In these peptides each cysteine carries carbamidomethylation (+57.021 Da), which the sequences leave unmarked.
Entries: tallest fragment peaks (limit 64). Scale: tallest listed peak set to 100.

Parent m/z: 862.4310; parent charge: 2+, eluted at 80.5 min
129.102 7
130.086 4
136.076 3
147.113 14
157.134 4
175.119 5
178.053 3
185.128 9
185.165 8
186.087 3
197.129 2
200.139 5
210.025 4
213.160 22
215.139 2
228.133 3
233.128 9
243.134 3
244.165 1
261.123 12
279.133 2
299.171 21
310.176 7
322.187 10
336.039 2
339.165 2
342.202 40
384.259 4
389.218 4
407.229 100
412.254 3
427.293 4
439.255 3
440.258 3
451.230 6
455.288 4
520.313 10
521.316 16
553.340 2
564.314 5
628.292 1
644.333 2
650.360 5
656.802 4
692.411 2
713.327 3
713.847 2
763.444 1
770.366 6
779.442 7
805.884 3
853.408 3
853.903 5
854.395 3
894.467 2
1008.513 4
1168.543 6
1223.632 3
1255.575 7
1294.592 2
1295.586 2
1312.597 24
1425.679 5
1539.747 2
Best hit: IANLGSCNDSKLEFR
How sure: probable, 90%
Modifications: only the fixed ones | Chemical formula: C72H118N22O25S | Share of listed intensity explained: 30% | Backbone bonds with an ion: 14 of 14 | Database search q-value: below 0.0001 | Precursor neutral mass: 1722.847 Da
Annotation: 1312.597 y11; 299.171 b3; 322.187 y2; 185.128 b2; 779.442 y6; 1255.575 y10; 451.230 y3; 1168.543 y9; 770.366 y13++; 175.119 y1; 1425.679 y12; 564.314 y4; 1008.513 y8; 656.802 y11++; 384.259 a4; 157.134 a2; 805.884 y14++; 412.254 b4; 894.467 y7; 692.411 y5; 1295.586 y11-H2O isotope; 1294.592 y11-H2O; 628.292 y10++

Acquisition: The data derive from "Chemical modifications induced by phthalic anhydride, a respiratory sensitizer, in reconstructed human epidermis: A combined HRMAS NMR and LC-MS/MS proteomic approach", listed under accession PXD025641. Biological source: Homo sapiens. Sample conditions: material: reconstructed human epidermis; treatment: phthalic anhydride (13C). Peptides were produced with trypsin as the protease. What were the spectra measured on? Q Exactive HF.